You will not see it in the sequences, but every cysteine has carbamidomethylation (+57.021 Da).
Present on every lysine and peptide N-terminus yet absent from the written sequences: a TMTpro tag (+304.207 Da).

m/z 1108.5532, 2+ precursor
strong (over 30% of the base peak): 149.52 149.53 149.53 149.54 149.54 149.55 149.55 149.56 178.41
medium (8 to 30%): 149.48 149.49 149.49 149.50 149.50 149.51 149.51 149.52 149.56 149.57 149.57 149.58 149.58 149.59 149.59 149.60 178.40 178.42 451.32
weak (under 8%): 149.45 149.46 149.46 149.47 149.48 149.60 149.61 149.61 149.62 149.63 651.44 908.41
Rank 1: NVCDDVDNDDVSLK
How sure: tentative, 45%
Precursor neutral mass: 2215.092 Da
Explained peaks: 451.32 = y(1), 651.44 = y(3), 908.41 = b(5)

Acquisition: The sample under study is from Homo sapiens. The sample: strain: HCT116; material: cell lysate; extract: soluble fraction after 48-58 °C heat gradient; multiplexed treatments: water control, O-acetyl-ADP-ribose, ADP-ribose, nicotinamide, NAD, AMP (1 mM each). Proteins were proteolysed with trypsin. Fragmentation by HCD; spectra measured on Orbitrap Fusion Lumos.